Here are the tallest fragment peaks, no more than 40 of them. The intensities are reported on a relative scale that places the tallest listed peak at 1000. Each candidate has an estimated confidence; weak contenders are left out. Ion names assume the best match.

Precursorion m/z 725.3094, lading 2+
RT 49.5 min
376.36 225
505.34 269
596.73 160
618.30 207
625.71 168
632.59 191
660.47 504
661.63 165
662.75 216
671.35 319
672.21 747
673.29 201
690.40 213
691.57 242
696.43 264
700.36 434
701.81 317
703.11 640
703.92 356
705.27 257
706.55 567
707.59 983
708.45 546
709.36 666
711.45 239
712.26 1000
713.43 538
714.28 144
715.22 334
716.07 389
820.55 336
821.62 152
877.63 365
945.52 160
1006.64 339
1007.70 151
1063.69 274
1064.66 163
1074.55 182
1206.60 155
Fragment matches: 376.36 (y3) | 505.34 (y4) | 877.63 (y7) | 1006.64 (y8) | 1063.69 (y9) | 632.59 (y11++) | 660.47 (b7) | 945.52 (b9) | 1074.55 (b10) | 661.63 (b7 M+1) | 1007.70 (y8 M+1) | 1064.66 (y9 M+1)
Best hit: ADAEGESD[Carbamidomethyl]LENSR (0.50); else ADAEGE[Carbamidomethyl]SDLENSR (0.30); else ADAE[Carbamidomethyl]GESDLENSR (0.05)
From protein: Talin-1 (TLN1, Q9Y490)
Protein's organism: Homo sapiens

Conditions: Organism: Homo sapiens. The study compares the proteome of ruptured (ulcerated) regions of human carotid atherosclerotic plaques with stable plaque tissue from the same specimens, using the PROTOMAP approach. Recorded for this sample: material: carotid atherosclerotic plaque tissue; clinical group: carotid atherosclerosis; method: SDS-PAGE in-gel tryptic digest, label-free LC-MS/MS; fraction: gel band 1. Cleaved with trypsin. Fragmented by CID. Expect fragment mass errors of up to 0.5 m/z.